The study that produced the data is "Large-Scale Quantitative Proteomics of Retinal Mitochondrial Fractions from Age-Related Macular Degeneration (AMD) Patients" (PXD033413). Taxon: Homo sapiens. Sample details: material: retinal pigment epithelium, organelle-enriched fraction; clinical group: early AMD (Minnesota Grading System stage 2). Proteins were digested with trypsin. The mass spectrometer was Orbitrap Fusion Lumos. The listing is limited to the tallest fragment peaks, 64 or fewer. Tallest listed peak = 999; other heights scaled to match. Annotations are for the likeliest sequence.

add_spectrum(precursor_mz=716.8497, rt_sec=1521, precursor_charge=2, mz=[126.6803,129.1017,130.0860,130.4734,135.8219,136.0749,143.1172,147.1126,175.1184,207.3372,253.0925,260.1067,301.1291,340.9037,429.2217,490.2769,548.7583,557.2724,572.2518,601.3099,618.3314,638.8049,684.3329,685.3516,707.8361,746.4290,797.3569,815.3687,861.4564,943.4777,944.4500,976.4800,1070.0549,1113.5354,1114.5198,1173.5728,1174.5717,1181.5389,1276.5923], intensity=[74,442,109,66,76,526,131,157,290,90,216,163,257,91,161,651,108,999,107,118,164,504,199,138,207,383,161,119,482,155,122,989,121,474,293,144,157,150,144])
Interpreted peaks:
175.1184 y1
490.2769 y4
618.3314 y5
746.4290 y6
861.4564 y7
976.4800 y8
1113.5354 y9
557.2724 y9²⁺
1276.5923 y10
638.8049 y10²⁺
572.2518 b5
815.3687 b7
601.3099 y5-NH3
548.7583 y9-NH3²⁺
797.3569 b7-H2O
129.1017 a2
707.8361 p-H2O²⁺
253.0925 internal HD
301.1291 internal YH
136.0749 Y immonium
Likeliest peptide: GVYHDDKQPAFR
Probability correct: 99%
Modified residues: none
Molecular formula: C64H93N19O19
Theoretical neutral mass: 1431.6895 Da
Matched intensity: 74%
Cleavages seen: 8 of 11
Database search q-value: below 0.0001
Precursor neutral mass: 1431.685 Da